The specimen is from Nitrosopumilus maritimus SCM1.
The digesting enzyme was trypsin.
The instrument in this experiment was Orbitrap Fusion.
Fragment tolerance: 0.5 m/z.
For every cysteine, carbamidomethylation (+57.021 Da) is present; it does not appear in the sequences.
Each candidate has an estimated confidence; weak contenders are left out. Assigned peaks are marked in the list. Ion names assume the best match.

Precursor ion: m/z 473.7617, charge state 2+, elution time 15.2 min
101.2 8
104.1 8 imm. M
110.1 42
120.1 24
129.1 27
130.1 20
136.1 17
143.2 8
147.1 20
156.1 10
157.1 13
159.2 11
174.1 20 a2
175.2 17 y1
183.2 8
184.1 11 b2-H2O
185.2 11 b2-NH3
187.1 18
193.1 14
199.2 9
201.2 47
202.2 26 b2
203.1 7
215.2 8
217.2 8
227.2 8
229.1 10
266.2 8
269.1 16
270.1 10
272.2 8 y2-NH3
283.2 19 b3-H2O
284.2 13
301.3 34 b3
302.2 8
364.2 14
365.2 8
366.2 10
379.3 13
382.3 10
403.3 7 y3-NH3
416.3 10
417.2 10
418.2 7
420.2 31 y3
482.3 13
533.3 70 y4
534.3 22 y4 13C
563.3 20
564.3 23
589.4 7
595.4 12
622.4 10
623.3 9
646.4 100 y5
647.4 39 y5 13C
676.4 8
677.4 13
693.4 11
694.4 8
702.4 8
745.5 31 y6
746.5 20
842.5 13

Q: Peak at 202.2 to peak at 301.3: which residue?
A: Subtraction gives 99.1, which matches the residue mass of valine (V) (99.1).

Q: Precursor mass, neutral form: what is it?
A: Neutral mass: 945.509 Da; formula: (m/z − 1.00728) × 2.

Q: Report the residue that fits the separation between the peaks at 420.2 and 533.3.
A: The gap equals 113.1 and corresponds to leucine or isoleucine (L/I), which has a residue mass of 113.1.

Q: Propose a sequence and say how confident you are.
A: NSVLIMNR (99%)